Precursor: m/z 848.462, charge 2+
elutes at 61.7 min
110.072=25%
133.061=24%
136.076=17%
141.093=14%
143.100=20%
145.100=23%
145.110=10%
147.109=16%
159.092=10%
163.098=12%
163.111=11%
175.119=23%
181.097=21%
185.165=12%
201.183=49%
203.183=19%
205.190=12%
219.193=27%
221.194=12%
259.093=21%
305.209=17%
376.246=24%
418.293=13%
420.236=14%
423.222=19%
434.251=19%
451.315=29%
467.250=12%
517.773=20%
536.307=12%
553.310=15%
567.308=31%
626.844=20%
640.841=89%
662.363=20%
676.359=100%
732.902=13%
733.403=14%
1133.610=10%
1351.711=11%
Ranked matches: {"(+304.21)-ELDRDTVFALVN": "secure"}
Modified residues: an iTRAQ 8-plex tag on the N-terminus
Calculated mass: 1694.9146 Da
Intensity explained: 42%
Ion assignments: 133.061 y1, 305.209 whole tag, 434.251 b1, 517.773 b6^2, 567.308 b7^2, 640.841 b8^2, 662.363 b3, 676.359 b9^2, 732.902 b10^2, 733.403 b10^2 iso1, 1133.610 b7, 1351.711 b9

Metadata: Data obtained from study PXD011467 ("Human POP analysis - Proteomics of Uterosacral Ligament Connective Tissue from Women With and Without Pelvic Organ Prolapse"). Sample species: Homo sapiens. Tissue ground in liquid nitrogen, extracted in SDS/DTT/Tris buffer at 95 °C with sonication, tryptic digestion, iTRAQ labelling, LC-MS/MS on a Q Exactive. Conditions of this sample: material: uterosacral ligament connective tissue. Proteins were cut into peptides with trypsin. Instrument: Q Exactive.